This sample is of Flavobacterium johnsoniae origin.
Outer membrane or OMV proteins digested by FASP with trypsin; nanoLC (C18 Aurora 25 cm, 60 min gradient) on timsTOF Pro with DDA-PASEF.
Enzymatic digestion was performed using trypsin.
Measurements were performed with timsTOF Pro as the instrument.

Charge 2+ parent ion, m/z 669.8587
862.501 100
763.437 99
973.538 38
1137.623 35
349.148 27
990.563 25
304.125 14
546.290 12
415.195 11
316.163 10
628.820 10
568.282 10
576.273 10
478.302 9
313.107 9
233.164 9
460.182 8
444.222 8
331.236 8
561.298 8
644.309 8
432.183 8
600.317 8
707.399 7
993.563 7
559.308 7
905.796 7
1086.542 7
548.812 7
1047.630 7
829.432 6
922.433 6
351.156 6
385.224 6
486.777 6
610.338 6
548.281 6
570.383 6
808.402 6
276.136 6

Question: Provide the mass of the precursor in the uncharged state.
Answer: Result 1337.703 Da; calc: (m/z − 1.00728) × 2.

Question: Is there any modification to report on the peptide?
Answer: No, there is none to report.

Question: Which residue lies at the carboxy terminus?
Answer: Lysine, i.e. K.

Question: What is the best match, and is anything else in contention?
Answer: SNFQVGDIFIAK
Match confidence: 99%
Alternative assignments: none in contention

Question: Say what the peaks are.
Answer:
- 276.136: int(FQ)
- 331.236: y3
- 349.148: b3
- 460.182: b4-NH3
- 478.302: y4
- 486.777: y9-H2O(2+)
- 548.281: a5
- 576.273: b5
- 763.437: y7
- 862.501: y8
- 973.538: y9-NH3
- 990.563: y9
- 1137.623: y10

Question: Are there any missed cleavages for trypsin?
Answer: No, none.

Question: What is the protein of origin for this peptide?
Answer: Ribonuclease G (SAMN05444388_101402, A0A1M5GG77), residues 63 to 74; it is shared, with other genes numbering 1.

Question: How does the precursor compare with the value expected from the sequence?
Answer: Computed m/z 669.8563, giving +3.7 ppm error.

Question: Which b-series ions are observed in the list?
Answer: b3 and b5.